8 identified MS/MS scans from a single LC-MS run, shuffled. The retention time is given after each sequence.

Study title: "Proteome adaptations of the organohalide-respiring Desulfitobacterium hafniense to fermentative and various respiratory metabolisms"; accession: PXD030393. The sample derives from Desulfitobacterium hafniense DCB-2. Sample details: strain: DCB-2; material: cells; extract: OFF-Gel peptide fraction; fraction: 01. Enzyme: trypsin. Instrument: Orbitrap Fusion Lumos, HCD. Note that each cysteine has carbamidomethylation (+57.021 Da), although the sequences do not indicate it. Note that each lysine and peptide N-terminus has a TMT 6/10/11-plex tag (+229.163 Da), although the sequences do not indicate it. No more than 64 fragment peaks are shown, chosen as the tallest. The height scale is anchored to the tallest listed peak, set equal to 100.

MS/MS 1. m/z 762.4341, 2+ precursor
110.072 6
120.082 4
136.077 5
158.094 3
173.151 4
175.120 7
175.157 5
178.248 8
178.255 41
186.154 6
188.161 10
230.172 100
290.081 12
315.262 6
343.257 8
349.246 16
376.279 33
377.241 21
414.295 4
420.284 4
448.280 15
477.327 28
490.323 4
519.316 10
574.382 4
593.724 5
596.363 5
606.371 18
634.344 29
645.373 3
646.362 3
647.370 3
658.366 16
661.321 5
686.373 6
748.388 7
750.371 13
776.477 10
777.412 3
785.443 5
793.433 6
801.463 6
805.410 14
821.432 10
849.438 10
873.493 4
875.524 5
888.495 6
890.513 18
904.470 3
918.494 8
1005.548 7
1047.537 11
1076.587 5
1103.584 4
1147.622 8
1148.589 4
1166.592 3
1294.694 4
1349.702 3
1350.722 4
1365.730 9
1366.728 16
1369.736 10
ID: FAADNGIETK
Confidence: 99%
Annotation:
110.072 6 n/a
120.082 4 F immonium
136.077 5 n/a
158.094 3 n/a
173.151 4 n/a
175.120 7 n/a
175.157 5 n/a
178.248 8 n/a
178.255 41 n/a
186.154 6 n/a
188.161 10 n/a
230.172 100 whole tag
290.081 12 n/a
315.262 6 n/a
343.257 8 n/a
349.246 16 a1
376.279 33 y1
377.241 21 b1
414.295 4 n/a
420.284 4 a2
448.280 15 b2
477.327 28 y2
490.323 4 n/a
519.316 10 b3
574.382 4 n/a
593.724 5 n/a
596.363 5 n/a
606.371 18 y3
634.344 29 b4
645.373 3 n/a
646.362 3 n/a
647.370 3 n/a
658.366 16 n/a
661.321 5 n/a
686.373 6 n/a
748.388 7 b5
750.371 13 n/a
776.477 10 y5
777.412 3 a6
785.443 5 n/a
793.433 6 n/a
801.463 6 n/a
805.410 14 b6
821.432 10 n/a
849.438 10 n/a
873.493 4 y6-17
875.524 5 n/a
888.495 6 n/a
890.513 18 y6
904.470 3 n/a
918.494 8 b7
1005.548 7 y7
1047.537 11 b8
1076.587 5 y8
1103.584 4 n/a
1147.622 8 y9
1148.589 4 b9
1166.592 3 n/a
1294.694 4 n/a
1349.702 3 n/a
1350.722 4 n/a
1365.730 9 n/a
1366.728 16 n/a
1369.736 10 n/a
Retention time: 76.0 min

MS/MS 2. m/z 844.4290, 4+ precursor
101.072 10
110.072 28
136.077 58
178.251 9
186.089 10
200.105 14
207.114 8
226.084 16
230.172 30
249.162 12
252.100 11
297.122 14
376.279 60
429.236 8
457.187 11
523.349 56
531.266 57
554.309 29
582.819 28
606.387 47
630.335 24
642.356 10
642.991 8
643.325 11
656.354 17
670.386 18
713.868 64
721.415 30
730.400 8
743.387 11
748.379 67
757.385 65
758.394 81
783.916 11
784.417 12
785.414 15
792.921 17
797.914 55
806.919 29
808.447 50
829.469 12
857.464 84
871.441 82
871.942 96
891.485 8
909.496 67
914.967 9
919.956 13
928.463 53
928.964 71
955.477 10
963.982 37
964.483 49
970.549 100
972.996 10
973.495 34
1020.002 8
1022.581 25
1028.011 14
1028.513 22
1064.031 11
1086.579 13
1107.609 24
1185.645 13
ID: GEDVQVLHGFDSVENAQAYLTSDM(ox)FK
Confidence: 99%
Annotation:
101.072 10 Q immonium
110.072 28 H immonium
136.077 58 Y immonium
178.251 9 n/a
186.089 10 int(NA)
200.105 14 int(AQ)
207.114 8 n/a
226.084 16 n/a
230.172 30 whole tag
249.162 12 n/a
252.100 11 n/a
297.122 14 n/a
376.279 60 y1
429.236 8 n/a
457.187 11 int(HGFD)
523.349 56 y2
531.266 57 b3
554.309 29 b8^2+
582.819 28 b9^2+
606.387 47 y3-64
630.335 24 b4
642.356 10 n/a
642.991 8 n/a
643.325 11 n/a
656.354 17 b10^2+
670.386 18 y3
713.868 64 b11^2+
721.415 30 y4-64
730.400 8 a5
743.387 11 n/a
748.379 67 b12-18^2+
757.385 65 b12^2+
758.394 81 b5
783.916 11 n/a
784.417 12 n/a
785.414 15 y4
792.921 17 n/a
797.914 55 b13-18^2+
806.919 29 b13^2+
808.447 50 y5-64
829.469 12 a6
857.464 84 b6
871.441 82 b14^2+
871.942 96 b14^2+ isotope
891.485 8 n/a
909.496 67 y6-64
914.967 9 n/a
919.956 13 b15-17^2+
928.463 53 b15^2+
928.964 71 b15^2+ isotope
955.477 10 y6-18
963.982 37 b16^2+
964.483 49 b16^2+ isotope
970.549 100 b7
972.996 10 n/a
973.495 34 y6
1020.002 8 n/a
1022.581 25 y7-64
1028.011 14 b17^2+
1028.513 22 b17^2+ isotope
1064.031 11 n/a
1086.579 13 y7
1107.609 24 b8
1185.645 13 y8-64
Retention time: 106.7 min

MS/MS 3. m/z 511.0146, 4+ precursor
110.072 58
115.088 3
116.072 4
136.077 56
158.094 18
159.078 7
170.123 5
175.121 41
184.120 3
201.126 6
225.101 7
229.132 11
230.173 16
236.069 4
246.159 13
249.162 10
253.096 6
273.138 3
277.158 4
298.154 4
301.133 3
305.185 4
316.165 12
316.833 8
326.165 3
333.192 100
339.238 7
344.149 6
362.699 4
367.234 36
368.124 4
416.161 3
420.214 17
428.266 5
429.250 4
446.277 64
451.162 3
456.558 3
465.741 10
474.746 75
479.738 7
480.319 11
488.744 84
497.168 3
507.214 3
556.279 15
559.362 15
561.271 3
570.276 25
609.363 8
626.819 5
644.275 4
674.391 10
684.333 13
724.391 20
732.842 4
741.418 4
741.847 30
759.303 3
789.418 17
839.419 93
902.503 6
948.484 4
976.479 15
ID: HIEDDHYIDDLLSAR
Confidence: 99%
Annotation:
110.072 58 H immonium
115.088 3 n/a
116.072 4 n/a
136.077 56 Y immonium
158.094 18 y1-17
159.078 7 int(SA)
170.123 5 n/a
175.121 41 y1
184.120 3 b1^2+
201.126 6 int(LS)
225.101 7 int(DH-28)
229.132 11 y2-17
230.173 16 whole tag
236.069 4 n/a
246.159 13 y2
249.162 10 int(YI-28)
253.096 6 int(DH)
273.138 3 int(HY-28)
277.158 4 int(YI)
298.154 4 n/a
301.133 3 int(HY)
305.185 4 b3^2+
316.165 12 y3-17
316.833 8 n/a
326.165 3 b6^3+
333.192 100 y3
339.238 7 a1
344.149 6 int(IDD)
362.699 4 b4^2+
367.234 36 b1
368.124 4 int(DDH)
416.161 3 int(DHY)
420.214 17 b5^2+
428.266 5 y4-18
429.250 4 y4-17
446.277 64 y4
451.162 3 n/a
456.558 3 b9^3+
465.741 10 n/a
474.746 75 n/a
479.738 7 b6-18^2+
480.319 11 b2
488.744 84 b6^2+
497.168 3 int(EDDH)
507.214 3 int(YIDD)
556.279 15 n/a
559.362 15 y5
561.271 3 b7-18^2+
570.276 25 b7^2+
609.363 8 b3
626.819 5 b8^2+
644.275 4 n/a
674.391 10 y6
684.333 13 b9^2+
724.391 20 b4
732.842 4 b10-18^2+
741.418 4 n/a
741.847 30 b10^2+
759.303 3 n/a
789.418 17 y7
839.419 93 b5
902.503 6 y8
948.484 4 a6
976.479 15 b6
Retention time: 88.6 min

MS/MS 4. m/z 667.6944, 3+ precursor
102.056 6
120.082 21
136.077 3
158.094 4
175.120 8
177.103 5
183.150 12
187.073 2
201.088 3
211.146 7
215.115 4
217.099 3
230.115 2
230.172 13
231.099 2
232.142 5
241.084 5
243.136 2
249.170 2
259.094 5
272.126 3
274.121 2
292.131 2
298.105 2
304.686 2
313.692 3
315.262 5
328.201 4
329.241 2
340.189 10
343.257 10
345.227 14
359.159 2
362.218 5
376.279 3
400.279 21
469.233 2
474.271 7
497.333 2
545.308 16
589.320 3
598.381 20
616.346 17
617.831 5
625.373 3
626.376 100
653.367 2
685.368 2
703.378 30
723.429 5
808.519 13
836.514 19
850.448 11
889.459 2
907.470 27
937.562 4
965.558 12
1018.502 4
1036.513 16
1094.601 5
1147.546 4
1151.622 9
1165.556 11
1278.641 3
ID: LGPEPLEEGFSAAELGR
Confidence: 99%
Annotation:
102.056 6 E immonium
120.082 21 F immonium
136.077 3 n/a
158.094 4 y1-17
175.120 8 y1
177.103 5 n/a
183.150 12 int(PL-28)
187.073 2 int(EG)
201.088 3 int(AE)
211.146 7 int(PL)
215.115 4 y2-17
217.099 3 n/a
230.115 2 int(SAA)
230.172 13 whole tag
231.099 2 int(EE-28)
232.142 5 y2
241.084 5 int(EE-18)
243.136 2 int(LE)
249.170 2 n/a
259.094 5 int(EE)
272.126 3 int(AAE)
274.121 2 int(GFS-18)
292.131 2 int(GFS)
298.105 2 n/a
304.686 2 n/a
313.692 3 n/a
315.262 5 a1
328.201 4 y3-17
329.241 2 n/a
340.189 10 int(EPL)
343.257 10 b1
345.227 14 y3
359.159 2 int(SAAE)
362.218 5 n/a
376.279 3 n/a
400.279 21 b2
469.233 2 int(EPLE)
474.271 7 y4
497.333 2 b3
545.308 16 y5
589.320 3 n/a
598.381 20 a4
616.346 17 y6
617.831 5 n/a
625.373 3 n/a
626.376 100 b4
653.367 2 n/a
685.368 2 y7-18
703.378 30 y7
723.429 5 b5
808.519 13 a6
836.514 19 b6
850.448 11 y8
889.459 2 y9-18
907.470 27 y9
937.562 4 a7
965.558 12 b7
1018.502 4 y10-18
1036.513 16 y10
1094.601 5 b8
1147.546 4 y11-18
1151.622 9 b9
1165.556 11 y11
1278.641 3 y12
Retention time: 103.6 min

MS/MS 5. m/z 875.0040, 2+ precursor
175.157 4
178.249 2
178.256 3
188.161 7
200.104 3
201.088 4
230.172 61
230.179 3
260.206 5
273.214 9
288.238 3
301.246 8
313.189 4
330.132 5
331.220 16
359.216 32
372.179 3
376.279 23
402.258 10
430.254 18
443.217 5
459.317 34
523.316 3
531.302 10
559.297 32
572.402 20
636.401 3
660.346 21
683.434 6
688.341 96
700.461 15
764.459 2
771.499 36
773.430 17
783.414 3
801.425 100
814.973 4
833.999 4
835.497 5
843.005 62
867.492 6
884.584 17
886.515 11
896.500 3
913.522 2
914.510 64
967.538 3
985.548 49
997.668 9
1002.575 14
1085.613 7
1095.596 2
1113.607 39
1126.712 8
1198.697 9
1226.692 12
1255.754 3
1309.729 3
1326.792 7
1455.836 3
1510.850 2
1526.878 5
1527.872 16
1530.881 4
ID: EAEELIAQIM(ox)K
Confidence: 99%
Annotation:
175.157 4 n/a
178.249 2 n/a
178.256 3 n/a
188.161 7 n/a
200.104 3 int(AQ)
201.088 4 int(AE)
230.172 61 whole tag
230.179 3 n/a
260.206 5 n/a
273.214 9 n/a
288.238 3 n/a
301.246 8 n/a
313.189 4 int(IAQ)
330.132 5 int(AEE)
331.220 16 a1
359.216 32 b1
372.179 3 int(EEL)
376.279 23 y1
402.258 10 a2
430.254 18 b2
443.217 5 int(AEEL)
459.317 34 y2-64
523.316 3 y2
531.302 10 a3
559.297 32 b3
572.402 20 y3-64
636.401 3 y3
660.346 21 a4
683.434 6 n/a
688.341 96 b4
700.461 15 y4-64
764.459 2 y4
771.499 36 y5-64
773.430 17 a5
783.414 3 b5-18
801.425 100 b5
814.973 4 n/a
833.999 4 n/a
835.497 5 y5
843.005 62 precursor-64^2+
867.492 6 n/a
884.584 17 y6-64
886.515 11 a6
896.500 3 b6-18
913.522 2 n/a
914.510 64 b6
967.538 3 b7-18
985.548 49 b7
997.668 9 y7-64
1002.575 14 n/a
1085.613 7 a8
1095.596 2 b8-18
1113.607 39 b8
1126.712 8 y8-64
1198.697 9 a9
1226.692 12 b9
1255.754 3 y9-64
1309.729 3 b10-64
1326.792 7 y10-64
1455.836 3 n/a
1510.850 2 n/a
1526.878 5 n/a
1527.872 16 n/a
1530.881 4 n/a
Retention time: 99.1 min

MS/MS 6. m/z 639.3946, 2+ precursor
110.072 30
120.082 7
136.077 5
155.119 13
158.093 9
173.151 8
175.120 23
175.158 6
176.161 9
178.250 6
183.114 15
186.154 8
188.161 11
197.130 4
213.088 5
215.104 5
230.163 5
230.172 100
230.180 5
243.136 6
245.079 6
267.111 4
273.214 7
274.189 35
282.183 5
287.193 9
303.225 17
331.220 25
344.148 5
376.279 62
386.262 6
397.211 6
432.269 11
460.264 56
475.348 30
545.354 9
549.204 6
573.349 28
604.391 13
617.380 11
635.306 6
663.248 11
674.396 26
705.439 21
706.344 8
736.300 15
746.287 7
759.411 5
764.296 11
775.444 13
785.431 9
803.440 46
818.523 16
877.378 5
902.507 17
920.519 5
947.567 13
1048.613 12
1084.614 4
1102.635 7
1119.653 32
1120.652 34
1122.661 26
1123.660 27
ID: TELTEVK
Confidence: 99%
Annotation:
110.072 30 n/a
120.082 7 n/a
136.077 5 n/a
155.119 13 n/a
158.093 9 n/a
173.151 8 n/a
175.120 23 n/a
175.158 6 n/a
176.161 9 n/a
178.250 6 n/a
183.114 15 n/a
186.154 8 n/a
188.161 11 n/a
197.130 4 n/a
213.088 5 n/a
215.104 5 n/a
230.163 5 n/a
230.172 100 whole tag
230.180 5 n/a
243.136 6 n/a
245.079 6 n/a
267.111 4 n/a
273.214 7 n/a
274.189 35 n/a
282.183 5 n/a
287.193 9 n/a
303.225 17 a1
331.220 25 b1
344.148 5 n/a
376.279 62 y1
386.262 6 n/a
397.211 6 n/a
432.269 11 a2
460.264 56 b2
475.348 30 y2
545.354 9 a3
549.204 6 n/a
573.349 28 b3
604.391 13 y3
617.380 11 n/a
635.306 6 n/a
663.248 11 n/a
674.396 26 b4
705.439 21 y4
706.344 8 n/a
736.300 15 n/a
746.287 7 n/a
759.411 5 n/a
764.296 11 n/a
775.444 13 a5
785.431 9 b5-18
803.440 46 b5
818.523 16 y5
877.378 5 n/a
902.507 17 b6
920.519 5 n/a
947.567 13 y6
1048.613 12 n/a
1084.614 4 n/a
1102.635 7 n/a
1119.653 32 n/a
1120.652 34 n/a
1122.661 26 n/a
1123.660 27 n/a
Retention time: 71.3 min

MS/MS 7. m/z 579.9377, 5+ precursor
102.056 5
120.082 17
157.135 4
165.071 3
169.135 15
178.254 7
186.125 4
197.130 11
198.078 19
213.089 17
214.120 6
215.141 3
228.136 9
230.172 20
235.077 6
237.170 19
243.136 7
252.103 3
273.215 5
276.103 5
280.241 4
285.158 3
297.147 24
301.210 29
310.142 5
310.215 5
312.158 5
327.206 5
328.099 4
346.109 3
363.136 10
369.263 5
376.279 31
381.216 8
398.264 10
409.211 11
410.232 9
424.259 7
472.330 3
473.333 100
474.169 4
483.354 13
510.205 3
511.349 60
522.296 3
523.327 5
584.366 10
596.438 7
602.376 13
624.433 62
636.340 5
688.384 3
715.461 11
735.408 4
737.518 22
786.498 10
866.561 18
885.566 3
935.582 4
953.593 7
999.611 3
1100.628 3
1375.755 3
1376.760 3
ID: APIILESM(ox)QFPDPVINVAIEPK
Confidence: 99%
Annotation:
102.056 5 E immonium
120.082 17 F immonium
157.135 4 n/a
165.071 3 n/a
169.135 15 int(PV-28)
178.254 7 n/a
186.125 4 int(NV-28)
197.130 11 int(PV)
198.078 19 n/a
213.089 17 int(PD)
214.120 6 int(NV)
215.141 3 int(LE-28)
228.136 9 int(IN)
230.172 20 whole tag
235.077 6 int(SM(ox))
237.170 19 y2^2+
243.136 7 int(LE)
252.103 3 n/a
273.215 5 a1
276.103 5 int(M(ox)Q)
280.241 4 n/a
285.158 3 int(NVA)
297.147 24 n/a
301.210 29 b1
310.142 5 int(PDP)
310.215 5 int(PVI)
312.158 5 int(DPV)
327.206 5 int(VIN)
328.099 4 n/a
346.109 3 n/a
363.136 10 int(SM(ox)Q)
369.263 5 n/a
376.279 31 y1
381.216 8 n/a
398.264 10 b2
409.211 11 int(PDPV)
410.232 9 n/a
424.259 7 int(PVIN)
472.330 3 n/a
473.333 100 y2
474.169 4 n/a
483.354 13 a3
510.205 3 int(SM(ox)QF)
511.349 60 b3
522.296 3 int(PDPVI)
523.327 5 int(PVINV)
584.366 10 y3-18
596.438 7 a4
602.376 13 y3
624.433 62 b4
636.340 5 int(PDPVIN)
688.384 3 n/a
715.461 11 y4
735.408 4 n/a
737.518 22 b5
786.498 10 y5
866.561 18 b6
885.566 3 y6
935.582 4 b7-18
953.593 7 b7
999.611 3 y7
1100.628 3 b8
1375.755 3 b10
1376.760 3 b10 isotope
Retention time: 121.4 min

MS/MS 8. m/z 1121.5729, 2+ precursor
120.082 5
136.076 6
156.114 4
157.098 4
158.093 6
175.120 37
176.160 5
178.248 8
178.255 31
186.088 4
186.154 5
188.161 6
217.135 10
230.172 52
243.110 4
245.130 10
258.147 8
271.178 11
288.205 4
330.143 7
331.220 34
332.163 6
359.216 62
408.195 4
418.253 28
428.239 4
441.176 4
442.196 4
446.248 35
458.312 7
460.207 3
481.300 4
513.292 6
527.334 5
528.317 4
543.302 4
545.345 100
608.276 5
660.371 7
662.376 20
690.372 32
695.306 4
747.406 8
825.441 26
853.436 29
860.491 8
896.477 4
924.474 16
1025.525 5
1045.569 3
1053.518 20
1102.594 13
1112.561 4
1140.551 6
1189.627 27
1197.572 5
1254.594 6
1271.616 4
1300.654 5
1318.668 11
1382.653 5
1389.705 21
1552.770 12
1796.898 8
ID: ESPFYAESGGQISDSGLIR
Confidence: 99%
Annotation:
120.082 5 F immonium
136.076 6 Y immonium
156.114 4 n/a
157.098 4 n/a
158.093 6 y1-17
175.120 37 y1
176.160 5 n/a
178.248 8 n/a
178.255 31 n/a
186.088 4 int(GQ)
186.154 5 n/a
188.161 6 n/a
217.135 10 int(PF-28)
230.172 52 whole tag
243.110 4 int(GGQ)
245.130 10 int(PF)
258.147 8 int(SGL)
271.178 11 y2-17
288.205 4 y2
330.143 7 int(SGGQ)
331.220 34 a1
332.163 6 int(SPF)
359.216 62 b1
408.195 4 int(PFY)
418.253 28 a2
428.239 4 b2-18
441.176 4 n/a
442.196 4 n/a
446.248 35 b2
458.312 7 y4
460.207 3 n/a
481.300 4 n/a
513.292 6 n/a
527.334 5 y5-18
528.317 4 y5-17
543.302 4 b3
545.345 100 y5
608.276 5 int(PFYAE)
660.371 7 y6
662.376 20 a4
690.372 32 b4
695.306 4 int(PFYAES)
747.406 8 y7
825.441 26 a5
853.436 29 b5
860.491 8 y8
896.477 4 a6
924.474 16 b6
1025.525 5 a7
1045.569 3 y10
1053.518 20 b7
1102.594 13 y11
1112.561 4 precursor-18^2+
1140.551 6 b8
1189.627 27 y12
1197.572 5 b9
1254.594 6 b10
1271.616 4 n/a
1300.654 5 y13-18
1318.668 11 y13
1382.653 5 b11
1389.705 21 y14
1552.770 12 y15
1796.898 8 y17
Retention time: 91.9 min